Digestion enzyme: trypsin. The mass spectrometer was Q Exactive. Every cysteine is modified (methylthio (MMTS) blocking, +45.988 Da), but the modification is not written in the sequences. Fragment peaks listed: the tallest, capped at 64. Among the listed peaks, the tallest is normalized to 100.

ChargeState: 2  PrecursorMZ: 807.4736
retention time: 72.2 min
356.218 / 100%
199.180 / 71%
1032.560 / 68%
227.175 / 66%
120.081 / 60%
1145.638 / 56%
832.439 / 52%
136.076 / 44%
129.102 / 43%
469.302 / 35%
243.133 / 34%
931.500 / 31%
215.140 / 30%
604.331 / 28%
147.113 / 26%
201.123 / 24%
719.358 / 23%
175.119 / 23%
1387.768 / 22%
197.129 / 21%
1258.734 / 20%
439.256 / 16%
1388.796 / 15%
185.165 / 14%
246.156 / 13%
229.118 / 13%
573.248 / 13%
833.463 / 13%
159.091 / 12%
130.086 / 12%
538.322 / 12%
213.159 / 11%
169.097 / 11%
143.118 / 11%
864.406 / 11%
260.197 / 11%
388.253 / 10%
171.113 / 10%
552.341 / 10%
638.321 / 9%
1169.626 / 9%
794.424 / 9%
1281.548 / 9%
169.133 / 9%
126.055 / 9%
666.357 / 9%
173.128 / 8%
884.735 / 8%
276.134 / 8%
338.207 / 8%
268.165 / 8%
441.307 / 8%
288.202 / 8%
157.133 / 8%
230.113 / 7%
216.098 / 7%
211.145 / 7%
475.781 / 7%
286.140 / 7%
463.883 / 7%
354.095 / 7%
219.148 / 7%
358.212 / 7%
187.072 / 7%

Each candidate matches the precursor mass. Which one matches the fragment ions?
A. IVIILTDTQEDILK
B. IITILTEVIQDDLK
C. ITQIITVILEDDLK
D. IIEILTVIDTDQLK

Candidate D, IIEILTVIDTDQLK. Count of matched b and y ions: 3 for A, 5 for B, 3 for C and 14 for D.

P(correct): 0.99
Assignments: 356.218: b3; 199.180: a2; 1032.560: y9; 227.175: b2; 1145.638: y10; 832.439: y7; 129.102: y1-H2O; 469.302: b4; 243.133: internal IE; 931.500: y8; 215.140: internal LT; 604.331: y5; 147.113: y1; 201.123: internal TV; 719.358: y6; 1387.768: y12; 197.129: internal LT-H2O; 1258.734: y11; 185.165: internal VI-CO; 229.118: internal ID; 130.086: y1-NH3; 213.159: internal VI; 260.197: y2; 388.253: y3; 173.128: internal TV-CO; 338.207: b3-H2O; 441.307: a4